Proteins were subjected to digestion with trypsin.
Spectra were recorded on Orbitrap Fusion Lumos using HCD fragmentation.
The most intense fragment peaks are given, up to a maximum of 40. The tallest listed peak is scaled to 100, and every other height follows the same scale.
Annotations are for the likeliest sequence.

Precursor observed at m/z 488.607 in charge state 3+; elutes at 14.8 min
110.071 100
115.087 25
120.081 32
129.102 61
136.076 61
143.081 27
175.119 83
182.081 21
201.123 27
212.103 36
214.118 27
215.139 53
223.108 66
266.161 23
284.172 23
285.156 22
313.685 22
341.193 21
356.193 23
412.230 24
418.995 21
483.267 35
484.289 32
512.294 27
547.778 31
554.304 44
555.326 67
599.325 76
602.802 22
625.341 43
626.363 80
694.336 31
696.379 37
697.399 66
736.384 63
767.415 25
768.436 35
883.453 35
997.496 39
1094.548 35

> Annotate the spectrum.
[(284.17, "y_2"), (341.19, "y_3"), (412.23, "y_4"), (483.27, "y_5"), (554.30, "y_6"), (625.34, "y_7"), (696.38, "y_8"), (767.42, "y_9"), (484.29, "b_6"), (555.33, "b_7"), (626.36, "b_8"), (313.69, "b_8^2"), (697.40, "b_9"), (768.44, "b_10"), (129.10, "y_1-18"), (266.16, "y_2-18"), (115.09, "int. AA-28"), (143.08, "int. AA"), (214.12, "int. AAA"), (285.16, "int. AAAA"), (110.07, "immonium H")]

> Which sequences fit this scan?
KAAAAAAAAAAAAAAGHK
Reliability: 0.99
Close rivals: nothing close

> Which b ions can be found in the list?
b6, b7, b8, b9 and b10.